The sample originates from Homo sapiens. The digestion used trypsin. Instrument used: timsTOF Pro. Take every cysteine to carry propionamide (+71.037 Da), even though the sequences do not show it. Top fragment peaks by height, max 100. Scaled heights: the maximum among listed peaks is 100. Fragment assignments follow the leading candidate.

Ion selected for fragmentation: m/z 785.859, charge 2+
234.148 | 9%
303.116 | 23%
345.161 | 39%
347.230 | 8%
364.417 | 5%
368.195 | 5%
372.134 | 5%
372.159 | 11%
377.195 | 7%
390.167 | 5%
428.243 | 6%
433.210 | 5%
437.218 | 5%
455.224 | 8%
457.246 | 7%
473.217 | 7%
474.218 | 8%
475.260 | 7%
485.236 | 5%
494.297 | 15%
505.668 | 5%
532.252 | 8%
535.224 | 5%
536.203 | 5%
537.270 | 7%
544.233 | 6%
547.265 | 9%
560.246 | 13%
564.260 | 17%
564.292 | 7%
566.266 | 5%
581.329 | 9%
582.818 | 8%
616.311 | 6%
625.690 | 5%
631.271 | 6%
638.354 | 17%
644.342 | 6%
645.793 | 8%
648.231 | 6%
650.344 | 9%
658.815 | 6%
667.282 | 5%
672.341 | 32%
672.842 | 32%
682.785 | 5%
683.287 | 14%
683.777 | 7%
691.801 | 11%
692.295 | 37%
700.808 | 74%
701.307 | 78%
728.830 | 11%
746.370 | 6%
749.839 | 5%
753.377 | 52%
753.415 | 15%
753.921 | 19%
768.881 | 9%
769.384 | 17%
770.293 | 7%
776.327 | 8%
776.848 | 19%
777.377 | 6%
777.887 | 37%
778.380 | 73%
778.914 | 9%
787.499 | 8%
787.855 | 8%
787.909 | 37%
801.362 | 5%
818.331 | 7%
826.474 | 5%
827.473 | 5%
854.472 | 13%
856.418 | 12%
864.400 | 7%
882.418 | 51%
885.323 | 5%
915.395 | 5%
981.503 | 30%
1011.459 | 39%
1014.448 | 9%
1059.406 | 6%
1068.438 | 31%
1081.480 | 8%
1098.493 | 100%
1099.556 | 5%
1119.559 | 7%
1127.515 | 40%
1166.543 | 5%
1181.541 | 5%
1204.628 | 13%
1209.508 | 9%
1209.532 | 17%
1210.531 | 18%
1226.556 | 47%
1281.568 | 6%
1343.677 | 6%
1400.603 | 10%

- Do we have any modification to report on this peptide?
  Modified: yes (deamidation on N8).

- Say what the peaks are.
  m/z 1098.49: y10
m/z 701.31: y12^2 iso1
m/z 700.81: y12^2
m/z 753.38: y7
m/z 882.42: y8
m/z 1226.56: y11
m/z 1011.46: y9
m/z 345.16: b3
m/z 692.30: y12-NH3^2
m/z 776.85: parent-H2O^2
m/z 1210.53: y11-NH3 iso1
m/z 638.35: y6
m/z 1209.53: y11-NH3
m/z 494.30: y4
m/z 560.25: b5
m/z 691.80: y12-H2O^2
m/z 1400.60: y12
m/z 581.33: y5
m/z 234.15: y2
m/z 532.25: a5
m/z 1081.48: y10-NH3
m/z 347.23: y3
m/z 564.29: y5-NH3
m/z 473.22: b4
m/z 377.20: y7^2
m/z 864.40: y8-H2O
m/z 818.33: b7
m/z 1059.41: b10-H2O

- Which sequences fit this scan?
  GICQSEEN(+0.98)GSFLSK (near certain)

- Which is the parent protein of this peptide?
  DENN domain-containing protein 10 (DENND10, Q8TCE6), residues 133 to 146; the same sequence is also encoded elsewhere (other genes: 1).

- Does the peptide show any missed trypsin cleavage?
  Zero missed sites.